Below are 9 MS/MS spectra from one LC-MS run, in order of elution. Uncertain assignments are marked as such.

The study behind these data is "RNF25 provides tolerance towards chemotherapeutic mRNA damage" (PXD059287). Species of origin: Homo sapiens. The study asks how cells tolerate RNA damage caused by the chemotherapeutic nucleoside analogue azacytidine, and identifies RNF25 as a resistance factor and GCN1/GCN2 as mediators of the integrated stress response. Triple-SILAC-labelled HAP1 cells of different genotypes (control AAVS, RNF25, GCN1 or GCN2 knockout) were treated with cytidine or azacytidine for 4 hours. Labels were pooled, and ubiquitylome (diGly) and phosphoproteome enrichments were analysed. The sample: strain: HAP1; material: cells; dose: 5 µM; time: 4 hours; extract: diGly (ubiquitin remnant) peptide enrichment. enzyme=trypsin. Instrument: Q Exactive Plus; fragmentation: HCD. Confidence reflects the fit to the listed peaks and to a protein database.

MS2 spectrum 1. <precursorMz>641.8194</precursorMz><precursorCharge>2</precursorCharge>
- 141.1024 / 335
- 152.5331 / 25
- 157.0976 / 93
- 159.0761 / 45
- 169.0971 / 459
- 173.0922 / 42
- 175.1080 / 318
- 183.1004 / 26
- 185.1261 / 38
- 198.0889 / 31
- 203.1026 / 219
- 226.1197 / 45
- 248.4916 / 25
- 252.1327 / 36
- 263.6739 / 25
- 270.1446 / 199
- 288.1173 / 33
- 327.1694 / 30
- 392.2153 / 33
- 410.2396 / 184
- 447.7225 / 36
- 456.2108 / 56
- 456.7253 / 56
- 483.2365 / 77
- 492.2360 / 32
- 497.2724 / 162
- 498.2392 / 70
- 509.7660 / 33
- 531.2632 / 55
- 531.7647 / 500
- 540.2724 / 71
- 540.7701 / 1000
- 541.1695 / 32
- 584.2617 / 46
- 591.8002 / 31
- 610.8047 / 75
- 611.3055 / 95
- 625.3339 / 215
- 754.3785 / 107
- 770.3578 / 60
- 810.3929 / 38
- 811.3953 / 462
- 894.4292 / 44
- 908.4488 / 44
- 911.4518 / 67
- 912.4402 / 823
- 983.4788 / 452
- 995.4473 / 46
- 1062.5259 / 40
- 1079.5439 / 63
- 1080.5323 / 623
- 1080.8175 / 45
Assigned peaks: 185.1261 y1 +R(+10), 410.2396 y4 +PGA, 497.2724 y5 +S, 625.3339 y6 +Q, 754.3785 y7 +E, 811.3953 y8 +G, 912.4402 y9 +T, 456.7253 y9++, 983.4788 y10 +A, 1080.5323 y11 +P, 540.7701 y11++, 203.1026 b2 +TT, 894.4292 y9-H2O, 447.7225 y9-H2O++, 483.2365 y10-H2O++, 1062.5259 y11-H2O, 531.7647 y11-H2O++, 175.1080 a2, 141.1024 internal PA-CO, 159.0761 internal TG, 169.0971 internal PA, 173.0922 internal AT, 226.1197 internal PGA, 252.1327 internal TPA-H2O, 270.1446 internal TPA, 288.1173 internal TGE, 327.1694 internal PATG, 456.2108 internal PATGE
Possible identities: {"TTPATGEQSPGAR(+10)": 0.99}
Formula: C45[13C]6H85N13[15N]4O21; Calculated monoisotopic mass: 1281.6189 Da; Cleavages seen: 9 of 12; Protein match: NEDD4-like E3 ubiquitin-protein ligase WWP2 (WWP2, O00308); Organism: Homo sapiens

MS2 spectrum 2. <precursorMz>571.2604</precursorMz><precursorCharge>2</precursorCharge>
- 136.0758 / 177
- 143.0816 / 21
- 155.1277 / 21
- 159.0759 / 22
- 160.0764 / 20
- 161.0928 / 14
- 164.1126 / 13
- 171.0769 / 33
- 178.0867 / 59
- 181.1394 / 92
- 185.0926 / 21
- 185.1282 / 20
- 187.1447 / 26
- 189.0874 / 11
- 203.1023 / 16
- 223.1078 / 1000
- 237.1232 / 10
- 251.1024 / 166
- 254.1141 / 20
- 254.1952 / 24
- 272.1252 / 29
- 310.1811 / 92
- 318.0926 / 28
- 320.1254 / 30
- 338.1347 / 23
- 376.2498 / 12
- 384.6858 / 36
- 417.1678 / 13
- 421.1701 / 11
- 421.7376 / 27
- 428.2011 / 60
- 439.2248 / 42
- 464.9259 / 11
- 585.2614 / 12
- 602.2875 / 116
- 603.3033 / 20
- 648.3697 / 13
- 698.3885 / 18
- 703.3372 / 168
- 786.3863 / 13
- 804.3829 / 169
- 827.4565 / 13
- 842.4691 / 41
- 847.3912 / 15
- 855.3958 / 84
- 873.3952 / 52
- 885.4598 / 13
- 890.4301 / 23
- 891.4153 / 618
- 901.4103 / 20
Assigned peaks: 181.1394 y1 +R(+6), 310.1811 y2 +E, 439.2248 y3 +E, 602.2875 y4 +Y, 703.3372 y5 +T, 804.3829 y6 +T, 891.4153 y7 +S, 251.1024 b2 +SY, 338.1347 b3 +S, 164.1126 y1-NH3, 585.2614 y4-NH3, 320.1254 b3-H2O, 421.1701 b4-H2O, 223.1078 a2, 161.0928 internal ST-CO, 171.0769 internal ST-H2O, 185.0926 internal TT-H2O, 189.0874 internal ST, 203.1023 internal TT, 136.0758 Y immonium
Possible identities: {"SYSTTYEER(+6)": 0.99}
Formula: C42[13C]6H70N12O20; Calculated monoisotopic mass: 1140.5031 Da; Cleavages seen: 7 of 8; Protein match: Neutral amino acid transporter B(0) (SLC1A5, Q15758); Organism: Homo sapiens

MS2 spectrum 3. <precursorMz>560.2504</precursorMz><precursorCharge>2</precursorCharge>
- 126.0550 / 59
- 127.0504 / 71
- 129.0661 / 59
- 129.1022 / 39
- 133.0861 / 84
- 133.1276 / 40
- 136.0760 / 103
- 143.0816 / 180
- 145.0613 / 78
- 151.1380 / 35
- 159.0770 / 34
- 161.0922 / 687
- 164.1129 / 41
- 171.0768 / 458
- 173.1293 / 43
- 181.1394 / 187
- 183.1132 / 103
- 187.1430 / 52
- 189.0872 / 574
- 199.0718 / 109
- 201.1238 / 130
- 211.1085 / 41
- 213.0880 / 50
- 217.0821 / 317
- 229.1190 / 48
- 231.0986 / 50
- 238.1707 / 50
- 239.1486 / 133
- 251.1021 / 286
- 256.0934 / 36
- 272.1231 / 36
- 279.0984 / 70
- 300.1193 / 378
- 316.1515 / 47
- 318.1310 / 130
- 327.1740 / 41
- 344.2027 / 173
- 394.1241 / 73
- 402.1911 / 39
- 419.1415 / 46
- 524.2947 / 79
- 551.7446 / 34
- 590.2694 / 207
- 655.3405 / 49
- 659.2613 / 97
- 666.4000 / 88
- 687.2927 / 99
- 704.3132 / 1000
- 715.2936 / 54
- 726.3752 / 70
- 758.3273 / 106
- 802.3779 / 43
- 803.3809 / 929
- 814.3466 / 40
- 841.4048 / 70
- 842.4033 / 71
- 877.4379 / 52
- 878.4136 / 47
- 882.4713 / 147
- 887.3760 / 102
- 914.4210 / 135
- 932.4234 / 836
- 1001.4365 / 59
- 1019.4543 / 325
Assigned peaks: 151.1380 y1 +K(+4), 524.2947 y5, 655.3405 y6 +M, 726.3752 y7 +A, 841.4048 y8 +D, 279.0984 b2 +DY, 394.1241 b3 +D, 133.1276 y1-H2O, 251.1021 a2, 551.7446 prec-NH3++, 136.0760 Y immonium, 842.4033 y8 isotope
Possible identities: {"DYDAMGSQTK(+4)": 0.70}

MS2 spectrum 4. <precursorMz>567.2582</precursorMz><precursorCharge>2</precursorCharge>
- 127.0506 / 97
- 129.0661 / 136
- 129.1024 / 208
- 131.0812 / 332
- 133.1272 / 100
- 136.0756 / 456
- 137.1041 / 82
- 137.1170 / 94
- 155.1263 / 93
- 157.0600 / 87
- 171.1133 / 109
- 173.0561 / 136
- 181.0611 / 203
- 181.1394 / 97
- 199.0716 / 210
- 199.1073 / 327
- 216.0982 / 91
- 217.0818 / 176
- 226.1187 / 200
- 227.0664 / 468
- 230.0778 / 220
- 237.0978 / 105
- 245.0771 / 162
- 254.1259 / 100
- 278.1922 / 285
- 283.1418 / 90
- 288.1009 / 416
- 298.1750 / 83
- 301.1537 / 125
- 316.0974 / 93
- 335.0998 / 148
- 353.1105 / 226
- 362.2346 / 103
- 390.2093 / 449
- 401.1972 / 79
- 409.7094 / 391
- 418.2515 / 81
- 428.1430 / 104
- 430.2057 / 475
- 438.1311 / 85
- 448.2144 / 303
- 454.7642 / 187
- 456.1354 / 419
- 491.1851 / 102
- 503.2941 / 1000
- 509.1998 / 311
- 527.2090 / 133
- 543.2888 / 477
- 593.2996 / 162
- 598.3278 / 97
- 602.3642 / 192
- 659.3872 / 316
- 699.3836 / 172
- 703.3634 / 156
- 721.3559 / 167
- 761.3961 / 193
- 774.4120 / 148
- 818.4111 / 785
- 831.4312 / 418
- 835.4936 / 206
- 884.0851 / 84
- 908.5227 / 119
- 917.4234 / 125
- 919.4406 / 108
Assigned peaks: 181.1394 y1 +R[+6.0201], 278.1922 y2 +P, 593.2996 y5 +EEG, 721.3559 y6 +Q, 818.4111 y7 +P, 409.7094 y7++, 316.0974 b2 +SC[+125.0477], 401.1972 y7-NH3++, 288.1009 a2
Possible identities: {"SC[+125.0477]PQEEGPR[+6.0201]": 0.45}

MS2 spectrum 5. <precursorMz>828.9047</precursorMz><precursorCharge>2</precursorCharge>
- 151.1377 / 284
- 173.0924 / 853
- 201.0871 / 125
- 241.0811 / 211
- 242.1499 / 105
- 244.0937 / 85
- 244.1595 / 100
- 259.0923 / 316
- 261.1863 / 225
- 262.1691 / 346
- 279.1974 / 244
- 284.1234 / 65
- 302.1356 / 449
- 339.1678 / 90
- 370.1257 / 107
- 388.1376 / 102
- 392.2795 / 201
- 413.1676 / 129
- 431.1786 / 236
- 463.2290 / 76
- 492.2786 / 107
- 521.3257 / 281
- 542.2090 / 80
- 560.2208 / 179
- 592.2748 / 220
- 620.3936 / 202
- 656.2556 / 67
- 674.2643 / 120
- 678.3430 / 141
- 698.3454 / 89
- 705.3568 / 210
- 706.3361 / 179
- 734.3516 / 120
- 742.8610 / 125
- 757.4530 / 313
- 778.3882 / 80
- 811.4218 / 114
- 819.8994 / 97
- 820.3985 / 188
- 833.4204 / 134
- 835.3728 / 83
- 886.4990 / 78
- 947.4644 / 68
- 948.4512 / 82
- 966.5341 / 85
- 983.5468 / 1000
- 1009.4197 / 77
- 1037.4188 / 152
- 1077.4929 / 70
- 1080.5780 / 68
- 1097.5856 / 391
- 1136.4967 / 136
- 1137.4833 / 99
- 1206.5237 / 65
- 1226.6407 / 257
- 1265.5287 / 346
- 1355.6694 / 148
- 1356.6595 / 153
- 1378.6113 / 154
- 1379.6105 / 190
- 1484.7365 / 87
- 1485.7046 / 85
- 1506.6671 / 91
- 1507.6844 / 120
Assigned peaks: 151.1377 y1 +K(+4), 279.1974 y2 +Q, 392.2795 y3 +I, 521.3257 y4 +E, 620.3936 y5 +V, 757.4530 y6 +H, 886.4990 y7 +E, 983.5468 y8 +P, 492.2786 y8++, 1097.5856 y9 +N, 1226.6407 y10 +E, 1355.6694 y11 +E, 678.3430 y11++, 1484.7365 y12 +E, 742.8610 y12++, 778.3882 y13++ +A, 173.0924 b2 +TA, 302.1356 b3 +E, 431.1786 b4 +E, 560.2208 b5 +E, 674.2643 b6 +N, 1037.4188 b9 +PEH, 1136.4967 b10 +V, 1265.5287 b11 +E, 1378.6113 b12 +I, 1506.6671 b13 +Q, 261.1863 y2-H2O, 262.1691 y2-NH3, 966.5341 y8-NH3, 1080.5780 y9-NH3, 734.3516 y12-NH3++, 284.1234 b3-H2O, 413.1676 b4-H2O, 542.2090 b5-H2O, 656.2556 b6-H2O, 1009.4197 a9, 819.8994 prec-H2O++, 820.3985 prec-NH3++, 201.0871 internal AE, 241.0811 internal EE-H2O, 242.1499 internal IQ, 244.0937 internal EN, 259.0923 internal EE, 370.1257 internal EEE-H2O, 388.1376 internal EEE, 463.2290 internal PEHV, 592.2748 internal PEHVE, 705.3568 internal PEHVEI, 1379.6105 b12 isotope
Possible identities: {"TAEEENPEHVEIQK(+4)": 0.99}
Formula: C69H105[2H]4N19O28; Calculated monoisotopic mass: 1655.7941 Da; Cleavages seen: 13 of 13; Protein match: U3 small nucleolar ribonucleoprotein protein MPP10 (MPHOSPH10, O00566); Organism: Homo sapiens

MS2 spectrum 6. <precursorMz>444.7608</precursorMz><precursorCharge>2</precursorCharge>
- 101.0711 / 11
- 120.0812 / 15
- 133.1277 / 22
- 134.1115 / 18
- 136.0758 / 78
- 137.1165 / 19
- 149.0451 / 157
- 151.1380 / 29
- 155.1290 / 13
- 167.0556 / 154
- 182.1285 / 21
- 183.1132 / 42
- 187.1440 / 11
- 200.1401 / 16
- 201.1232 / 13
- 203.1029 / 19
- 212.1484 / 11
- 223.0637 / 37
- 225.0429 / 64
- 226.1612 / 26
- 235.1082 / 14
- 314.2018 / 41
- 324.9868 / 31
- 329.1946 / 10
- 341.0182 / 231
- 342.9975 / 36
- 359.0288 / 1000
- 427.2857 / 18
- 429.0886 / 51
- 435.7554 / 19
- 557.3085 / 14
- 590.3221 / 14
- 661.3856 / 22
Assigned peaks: 151.1380 y1 +K(+4), 314.2018 y2 +Y, 427.2857 y3 +I, 661.3856 y5 +AY, 133.1277 y1-H2O, 134.1115 y1-NH3, 557.3085 b5-H2O, 101.0711 a1, 200.1401 a2, 435.7554 prec-H2O++, 136.0758 Y immonium
Possible identities: {"QVAYIYK(+4)": 0.80}

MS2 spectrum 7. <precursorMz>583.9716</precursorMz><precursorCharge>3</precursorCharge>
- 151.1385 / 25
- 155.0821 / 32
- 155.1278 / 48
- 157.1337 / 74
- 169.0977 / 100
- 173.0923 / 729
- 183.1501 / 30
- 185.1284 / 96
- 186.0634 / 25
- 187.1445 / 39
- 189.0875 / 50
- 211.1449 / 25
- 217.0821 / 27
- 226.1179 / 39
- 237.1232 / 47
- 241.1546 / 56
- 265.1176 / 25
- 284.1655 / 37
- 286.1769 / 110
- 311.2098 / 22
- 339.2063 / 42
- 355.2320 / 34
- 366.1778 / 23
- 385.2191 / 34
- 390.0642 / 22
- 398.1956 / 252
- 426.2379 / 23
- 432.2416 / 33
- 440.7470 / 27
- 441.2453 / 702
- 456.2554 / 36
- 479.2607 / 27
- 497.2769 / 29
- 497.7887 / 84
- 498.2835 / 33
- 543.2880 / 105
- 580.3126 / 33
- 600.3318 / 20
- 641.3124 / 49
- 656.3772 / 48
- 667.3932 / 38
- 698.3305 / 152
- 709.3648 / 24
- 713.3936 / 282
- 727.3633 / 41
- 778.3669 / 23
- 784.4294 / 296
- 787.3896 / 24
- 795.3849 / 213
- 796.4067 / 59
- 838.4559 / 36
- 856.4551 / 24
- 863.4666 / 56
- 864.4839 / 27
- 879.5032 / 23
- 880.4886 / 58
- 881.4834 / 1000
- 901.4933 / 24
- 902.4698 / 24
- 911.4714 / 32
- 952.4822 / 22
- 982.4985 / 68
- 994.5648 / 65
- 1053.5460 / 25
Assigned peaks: 155.1278 y1 +K(+8), 641.3124 y7, 698.3305 y8 +G, 795.3849 y9 +P, 398.1956 y9++, 189.0875 b2 +TS, 600.3318 b6, 856.4551 b10, 778.3669 y9-NH3, 284.1655 b3-H2O
Possible identities: {"TSIVQAAAGGVPGGGSNNGK(+8)": 0.90}
Formula: C65[13C]6H120N22[15N]2O27; Calculated monoisotopic mass: 1748.8897 Da; Cleavages seen: 7 of 19; Protein match: PDZ and LIM domain protein 7 (PDLIM7, Q9NR12); Organism: Homo sapiens

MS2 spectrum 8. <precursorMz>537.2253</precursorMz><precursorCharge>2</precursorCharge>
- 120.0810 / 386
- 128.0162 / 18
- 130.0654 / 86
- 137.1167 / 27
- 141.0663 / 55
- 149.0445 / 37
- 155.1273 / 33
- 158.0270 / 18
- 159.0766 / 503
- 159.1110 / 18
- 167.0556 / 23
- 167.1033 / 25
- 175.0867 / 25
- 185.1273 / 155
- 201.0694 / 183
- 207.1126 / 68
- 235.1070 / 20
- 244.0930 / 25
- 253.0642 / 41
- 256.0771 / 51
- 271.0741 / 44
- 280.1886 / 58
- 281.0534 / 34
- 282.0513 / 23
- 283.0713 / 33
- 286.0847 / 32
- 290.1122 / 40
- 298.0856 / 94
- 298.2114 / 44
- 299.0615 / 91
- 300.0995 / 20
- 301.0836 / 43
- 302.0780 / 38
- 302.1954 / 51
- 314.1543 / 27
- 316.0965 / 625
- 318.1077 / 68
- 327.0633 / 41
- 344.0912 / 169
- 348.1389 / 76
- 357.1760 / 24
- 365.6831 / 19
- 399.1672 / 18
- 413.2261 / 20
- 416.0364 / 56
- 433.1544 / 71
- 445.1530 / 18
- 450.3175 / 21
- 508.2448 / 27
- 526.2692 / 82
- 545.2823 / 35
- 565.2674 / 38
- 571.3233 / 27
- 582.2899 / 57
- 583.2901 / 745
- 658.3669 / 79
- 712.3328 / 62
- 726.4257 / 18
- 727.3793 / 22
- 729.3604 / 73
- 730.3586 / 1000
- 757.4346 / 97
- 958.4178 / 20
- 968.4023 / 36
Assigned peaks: 185.1273 y1 +R[+10.0083], 298.2114 y2 +L, 526.2692 y3 +C[+125.0477], 583.2901 y4 +G, 730.3586 y5 +F, 365.6831 y5++, 958.4178 y6 +C[+125.0477], 344.0912 b2 +DC[+125.0477], 316.0965 a2, 286.0847 internal GC[+125.0477], 399.1672 internal GC[+125.0477]L, 433.1544 internal C[+125.0477]FG, 120.0810 F immonium
Possible identities: {"DC[+125.0477]FGC[+125.0477]LR[+10.0083]": 0.90}
Protein match: Barrier-to-autointegration factor (BANF1, O75531); Organism: Homo sapiens

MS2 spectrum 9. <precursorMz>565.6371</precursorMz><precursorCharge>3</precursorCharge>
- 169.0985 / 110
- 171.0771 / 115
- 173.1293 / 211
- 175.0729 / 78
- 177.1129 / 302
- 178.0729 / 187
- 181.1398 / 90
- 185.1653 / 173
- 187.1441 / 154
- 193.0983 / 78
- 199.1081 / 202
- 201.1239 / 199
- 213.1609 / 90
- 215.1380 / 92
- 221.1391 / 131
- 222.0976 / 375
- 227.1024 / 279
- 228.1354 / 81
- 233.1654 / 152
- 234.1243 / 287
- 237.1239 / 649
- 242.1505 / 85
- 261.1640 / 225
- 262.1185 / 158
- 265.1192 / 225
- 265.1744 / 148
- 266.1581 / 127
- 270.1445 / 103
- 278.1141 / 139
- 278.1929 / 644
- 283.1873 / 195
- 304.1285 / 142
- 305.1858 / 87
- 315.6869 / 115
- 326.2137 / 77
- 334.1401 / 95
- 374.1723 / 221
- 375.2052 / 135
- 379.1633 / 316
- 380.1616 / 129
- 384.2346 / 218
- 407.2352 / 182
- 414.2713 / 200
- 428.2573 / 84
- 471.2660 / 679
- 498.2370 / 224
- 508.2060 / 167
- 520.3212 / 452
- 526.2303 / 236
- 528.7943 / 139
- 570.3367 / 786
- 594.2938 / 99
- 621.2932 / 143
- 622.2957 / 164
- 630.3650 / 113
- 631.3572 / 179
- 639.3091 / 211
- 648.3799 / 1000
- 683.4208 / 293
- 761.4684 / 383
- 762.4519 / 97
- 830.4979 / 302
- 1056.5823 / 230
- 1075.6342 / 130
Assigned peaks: 283.1873 y2 +QK(+8), 384.2346 y3 +T, 471.2660 y4 +S, 570.3367 y5 +V, 683.4208 y6 +L, 830.4979 y7 +F, 1056.5823 y9 +PE, 528.7943 y9++, 265.1192 b2 +TY, 379.1633 b3 +N, 526.2303 b4 +F, 639.3091 b5 +L, 265.1744 y2-H2O, 266.1581 y2-NH3, 407.2352 y7-NH3++, 622.2957 b5-NH3, 237.1239 a2, 498.2370 a4, 374.1723 internal PEF, 375.2052 internal NFL
Possible identities: {"TYNFLPEFLVSTQK(+8)": 0.99}
Formula: C74[13C]6H119N15[15N]2O23; Calculated monoisotopic mass: 1693.8807 Da; Cleavages seen: 10 of 13; Protein match: Leukocyte elastase inhibitor (SERPINB1, P30740); Organism: Homo sapiens